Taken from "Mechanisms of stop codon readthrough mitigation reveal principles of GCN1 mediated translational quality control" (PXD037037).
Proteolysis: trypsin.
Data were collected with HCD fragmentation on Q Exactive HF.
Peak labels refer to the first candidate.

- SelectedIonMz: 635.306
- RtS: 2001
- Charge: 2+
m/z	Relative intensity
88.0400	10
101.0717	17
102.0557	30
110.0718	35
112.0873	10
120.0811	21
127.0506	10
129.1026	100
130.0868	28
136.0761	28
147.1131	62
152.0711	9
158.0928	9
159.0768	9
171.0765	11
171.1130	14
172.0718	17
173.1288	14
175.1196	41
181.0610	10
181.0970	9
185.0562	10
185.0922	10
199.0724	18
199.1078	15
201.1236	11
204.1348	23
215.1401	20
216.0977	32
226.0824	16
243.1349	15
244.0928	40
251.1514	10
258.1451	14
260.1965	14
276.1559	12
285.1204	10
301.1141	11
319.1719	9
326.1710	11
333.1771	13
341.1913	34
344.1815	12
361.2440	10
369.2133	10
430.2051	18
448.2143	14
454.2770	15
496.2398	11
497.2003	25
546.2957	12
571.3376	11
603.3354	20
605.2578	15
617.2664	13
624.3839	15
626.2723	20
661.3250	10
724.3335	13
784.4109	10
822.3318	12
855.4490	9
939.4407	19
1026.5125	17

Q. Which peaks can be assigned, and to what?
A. 147.1131: y1 +K, 204.1348: y2 +G, 341.1913: y3 +H, 454.2770: y4 +L, 624.3839: y6 +GI, 784.4109: y7 +C[+57.0215], 855.4490: y8 +A, 1026.5125: y10 +GN, 244.0928: b2 +NE, 301.1141: b3 +G, 129.1026: y1-H2O, 130.0868: y1-NH3, 226.0824: b2-H2O, 216.0977: a2, 102.0557: immonium E, 110.0718: immonium H

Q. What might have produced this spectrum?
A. NEGNAC[+57.0215]GILHGK
Est. probability: 0.99
Also possible: none